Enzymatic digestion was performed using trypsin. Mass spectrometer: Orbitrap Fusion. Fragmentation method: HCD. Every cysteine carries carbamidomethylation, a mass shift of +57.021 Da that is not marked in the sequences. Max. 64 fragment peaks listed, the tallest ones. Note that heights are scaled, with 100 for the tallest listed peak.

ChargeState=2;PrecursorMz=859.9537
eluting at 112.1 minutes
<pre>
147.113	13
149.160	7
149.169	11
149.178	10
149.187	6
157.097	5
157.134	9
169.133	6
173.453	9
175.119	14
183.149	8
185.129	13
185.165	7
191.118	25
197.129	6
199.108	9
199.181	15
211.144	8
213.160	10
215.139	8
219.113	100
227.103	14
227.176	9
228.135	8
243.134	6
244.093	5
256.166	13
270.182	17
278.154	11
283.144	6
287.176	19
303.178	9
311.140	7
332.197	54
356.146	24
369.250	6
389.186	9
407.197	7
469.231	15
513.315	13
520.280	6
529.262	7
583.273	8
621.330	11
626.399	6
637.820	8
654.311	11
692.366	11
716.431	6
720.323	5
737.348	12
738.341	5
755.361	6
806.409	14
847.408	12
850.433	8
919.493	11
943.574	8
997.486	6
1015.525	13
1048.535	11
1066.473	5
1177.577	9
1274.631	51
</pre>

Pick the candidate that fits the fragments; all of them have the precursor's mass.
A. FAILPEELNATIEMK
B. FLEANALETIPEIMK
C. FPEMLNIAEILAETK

Answer: A (FAILPEELNATIEMK).

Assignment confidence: 99%
Peak assignments:
ion	m/z
y1	147.11
int AI-CO	157.13
int LP-CO	183.15
int AI	185.13
a2	191.12
int TI-H2O	197.13
int PE-CO	199.11
int IL-CO	199.18
int LP	211.14
int TI	215.14
b2	219.11
int PE	227.10
int IL	227.18
int LN	228.14
int EL	243.13
y2	278.15
b3	332.20
int PEE	356.15
y3-H2O	389.19
y3	407.20
int LPEE	469.23
y4	520.28
int PEELN	583.27
y5	621.33
y11 2+	637.82
int PEELNA	654.31
y6	692.37
y7	806.41
y8	919.49
y9	1048.54
y10	1177.58
y11	1274.63